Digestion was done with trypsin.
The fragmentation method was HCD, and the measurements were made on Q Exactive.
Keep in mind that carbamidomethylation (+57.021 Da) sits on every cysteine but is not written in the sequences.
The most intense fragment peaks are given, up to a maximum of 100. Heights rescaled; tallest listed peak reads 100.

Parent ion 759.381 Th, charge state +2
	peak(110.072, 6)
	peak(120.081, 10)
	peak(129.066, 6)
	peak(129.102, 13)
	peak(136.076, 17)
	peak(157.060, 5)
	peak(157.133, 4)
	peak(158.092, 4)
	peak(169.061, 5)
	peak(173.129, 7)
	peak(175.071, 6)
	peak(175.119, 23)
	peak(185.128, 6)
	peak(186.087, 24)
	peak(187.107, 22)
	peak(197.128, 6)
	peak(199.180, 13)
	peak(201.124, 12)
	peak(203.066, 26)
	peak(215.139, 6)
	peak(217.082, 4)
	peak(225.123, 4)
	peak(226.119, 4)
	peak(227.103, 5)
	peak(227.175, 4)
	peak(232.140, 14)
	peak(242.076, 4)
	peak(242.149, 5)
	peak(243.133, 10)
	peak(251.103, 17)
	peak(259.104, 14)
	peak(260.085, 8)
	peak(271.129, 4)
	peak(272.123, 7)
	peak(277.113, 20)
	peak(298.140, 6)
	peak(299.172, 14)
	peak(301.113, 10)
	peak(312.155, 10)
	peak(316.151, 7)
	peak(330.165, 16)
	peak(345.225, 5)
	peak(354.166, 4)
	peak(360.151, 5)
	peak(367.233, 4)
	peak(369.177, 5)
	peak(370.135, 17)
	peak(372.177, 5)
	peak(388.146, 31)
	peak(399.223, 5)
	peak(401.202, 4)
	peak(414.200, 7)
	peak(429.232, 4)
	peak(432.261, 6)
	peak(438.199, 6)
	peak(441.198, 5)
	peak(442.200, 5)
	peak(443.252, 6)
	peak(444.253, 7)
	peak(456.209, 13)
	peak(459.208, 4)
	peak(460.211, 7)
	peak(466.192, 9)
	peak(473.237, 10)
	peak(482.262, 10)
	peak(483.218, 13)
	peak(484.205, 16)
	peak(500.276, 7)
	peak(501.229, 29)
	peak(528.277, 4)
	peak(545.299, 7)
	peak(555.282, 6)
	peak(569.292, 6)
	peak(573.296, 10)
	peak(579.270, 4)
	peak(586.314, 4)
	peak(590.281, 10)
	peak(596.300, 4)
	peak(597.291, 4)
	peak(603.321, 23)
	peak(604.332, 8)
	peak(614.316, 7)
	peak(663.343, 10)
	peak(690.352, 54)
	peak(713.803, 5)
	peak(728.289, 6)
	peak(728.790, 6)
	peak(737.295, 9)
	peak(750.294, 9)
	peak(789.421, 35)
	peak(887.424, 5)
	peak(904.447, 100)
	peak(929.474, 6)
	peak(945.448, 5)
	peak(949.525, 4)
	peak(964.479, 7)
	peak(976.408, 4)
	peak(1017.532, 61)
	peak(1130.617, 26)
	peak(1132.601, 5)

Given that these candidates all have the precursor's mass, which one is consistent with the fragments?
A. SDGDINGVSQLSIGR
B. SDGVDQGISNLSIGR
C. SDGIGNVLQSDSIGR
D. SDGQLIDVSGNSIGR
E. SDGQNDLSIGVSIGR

It's D: SDGQLIDVSGNSIGR. b and y ions matched to peaks: 6 for A, 6 for B, 7 for C, 15 for D and 8 for E.

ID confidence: near certain, 99%
Ion assignments: y(1) (175.119), y(2) (232.140), y(3) (345.225), y(4) (432.261), y(6) (603.321), y(7) (690.352), y(8) (789.421), y(9) (904.447), y(10) (1017.532), y(11) (1130.617), b(2) (203.066), b(3) (260.085), b(4) (388.146), b(5) (501.229), b(6) (614.316), y(1)-NH3 (158.092), y(9)-NH3 (887.424), b(3)-H2O (242.076), b(4)-H2O (370.135), b(5)-H2O (483.218), b(5)-NH3 (484.205), b(6)-H2O (596.300), b(6)-NH3 (597.291), a(2) (175.071), a(4) (360.151), a(5) (473.237), int SI-CO (173.129), int GQ (186.087), int VS (187.107), int LI-CO (199.180), int SI (201.124), int LI (227.175), int QL (242.149), int SGN (259.104), int GQL (299.172), int DGQ (301.113), int DGQL (414.200)